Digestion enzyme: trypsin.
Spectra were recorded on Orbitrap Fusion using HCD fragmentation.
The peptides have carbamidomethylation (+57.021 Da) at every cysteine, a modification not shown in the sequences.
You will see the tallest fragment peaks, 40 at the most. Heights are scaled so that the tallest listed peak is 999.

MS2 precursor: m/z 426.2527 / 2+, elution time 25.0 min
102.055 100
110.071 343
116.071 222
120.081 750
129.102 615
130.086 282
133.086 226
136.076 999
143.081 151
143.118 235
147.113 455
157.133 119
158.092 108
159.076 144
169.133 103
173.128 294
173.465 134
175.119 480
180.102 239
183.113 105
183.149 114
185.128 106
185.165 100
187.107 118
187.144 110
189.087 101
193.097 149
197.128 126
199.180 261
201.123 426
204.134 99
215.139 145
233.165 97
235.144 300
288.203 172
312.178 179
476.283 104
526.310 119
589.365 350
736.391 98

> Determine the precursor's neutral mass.
First m/z − 1.00728, then × 2: 850.491 Da.

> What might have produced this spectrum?
1. YVISTLR (strong)

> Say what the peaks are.
- imm. Y, 136.076
- y(1)-NH3, 158.092
- y(1), 175.119
- a(2), 235.144
- y(2), 288.203
- y(4), 476.283
- y(5), 589.365

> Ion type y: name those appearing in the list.
y1, y2, y4 and y5.

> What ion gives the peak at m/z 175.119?
The signal at m/z 175.119 corresponds to y(1), namely the last residue (R), charge 1+.

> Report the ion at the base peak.
m/z: 136.076 | Ion: imm. Y | Description: the immonium ion of tyrosine

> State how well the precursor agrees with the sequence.
The calculated m/z is 426.2529, so the error is -0.5 ppm.